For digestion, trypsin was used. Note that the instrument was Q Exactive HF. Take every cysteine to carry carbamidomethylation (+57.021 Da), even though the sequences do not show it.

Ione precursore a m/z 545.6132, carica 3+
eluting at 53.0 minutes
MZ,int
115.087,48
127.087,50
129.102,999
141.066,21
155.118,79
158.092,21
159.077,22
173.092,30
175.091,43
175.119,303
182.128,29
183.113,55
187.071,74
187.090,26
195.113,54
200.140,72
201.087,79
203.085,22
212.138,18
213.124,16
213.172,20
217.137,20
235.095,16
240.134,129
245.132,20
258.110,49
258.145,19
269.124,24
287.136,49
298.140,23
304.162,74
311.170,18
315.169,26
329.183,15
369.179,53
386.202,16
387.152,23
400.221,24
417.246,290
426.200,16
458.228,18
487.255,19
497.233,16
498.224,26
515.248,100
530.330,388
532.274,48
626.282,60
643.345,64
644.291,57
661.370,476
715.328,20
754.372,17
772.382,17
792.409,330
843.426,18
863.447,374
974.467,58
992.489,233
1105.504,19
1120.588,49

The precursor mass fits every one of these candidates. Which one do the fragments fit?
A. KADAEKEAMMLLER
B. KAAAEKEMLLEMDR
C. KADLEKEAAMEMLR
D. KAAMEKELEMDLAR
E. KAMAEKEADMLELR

A, KADAEKEAMMLLER. Matched fragment ions of the b and y series: 18 for A, 2 for B, 3 for C, 2 for D and 7 for E.

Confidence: secure, 99%
Interpreted peaks:
661.370 y5
530.330 y4
863.447 y7
792.409 y6
175.119 y1
417.246 y3
992.489 y8
240.134 int(EK-H2O)
515.248 b5
201.087 int(AE)
187.071 int(AD)
304.162 y2
200.140 b2
643.345 b6
974.467 b9
183.113 b2-NH3
369.179 b4-NH3
287.136 y2-NH3
1120.588 y9
258.110 int(ADA)
175.091 int(AM-CO)
173.092 int(AE-CO)
182.128 b2-H2O
315.169 b3
498.224 b5-NH3
400.221 y3-NH3
387.152 int(ADAE)
298.140 b3-NH3
203.085 int(AM)
159.077 int(AD-CO)
158.092 y1-NH3
217.137 int(ML-CO)
245.132 int(ML)
1105.504 b10
487.255 a5
258.145 int(EK)
311.170 int(AEK-H2O)
458.228 int(AEKE)
843.426 b8
754.372 b7-H2O
772.382 b7
386.202 b4
497.233 b5-H2O
329.183 int(AEK)